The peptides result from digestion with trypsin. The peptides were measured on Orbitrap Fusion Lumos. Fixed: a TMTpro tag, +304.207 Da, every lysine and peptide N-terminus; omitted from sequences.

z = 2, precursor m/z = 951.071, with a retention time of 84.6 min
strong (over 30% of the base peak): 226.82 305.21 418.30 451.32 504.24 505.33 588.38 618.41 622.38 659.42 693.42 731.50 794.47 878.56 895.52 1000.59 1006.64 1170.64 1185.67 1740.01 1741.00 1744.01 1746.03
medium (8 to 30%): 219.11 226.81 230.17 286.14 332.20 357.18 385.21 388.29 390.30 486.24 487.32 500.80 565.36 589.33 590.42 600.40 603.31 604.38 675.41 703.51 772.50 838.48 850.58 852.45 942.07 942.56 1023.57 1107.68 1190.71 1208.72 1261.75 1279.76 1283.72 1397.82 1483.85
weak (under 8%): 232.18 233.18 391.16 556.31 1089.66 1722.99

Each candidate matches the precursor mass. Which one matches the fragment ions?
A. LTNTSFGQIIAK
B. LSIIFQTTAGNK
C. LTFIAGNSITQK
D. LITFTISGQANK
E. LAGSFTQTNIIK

Which one? B, LSIIFQTTAGNK.

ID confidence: 0.99
Peak labels: 451.32 = y1 +K; 565.36 = y2 +N; 622.38 = y3 +G; 693.42 = y4 +A; 794.47 = y5 +T; 895.52 = y6 +T; 1023.57 = y7 +Q; 1170.64 = y8 +F; 1283.72 = y9 +I; 1483.85 = y11 +SI; 418.30 = b1 +L; 505.33 = b2 +S; 618.41 = b3 +I; 731.50 = b4 +I; 878.56 = b5 +F; 1107.68 = b7 +QT; 1208.72 = b8 +T; 1279.76 = b9 +A; 675.41 = y4-H2O; 487.32 = b2-H2O; 600.40 = b3-H2O; 1089.66 = b7-H2O; 1190.71 = b8-H2O; 1261.75 = b9-H2O; 390.30 = a1; 590.42 = a3; 703.51 = a4; 850.58 = a5; 942.07 = precursor-H2O++; 942.56 = precursor-NH3++; 305.21 = whole tag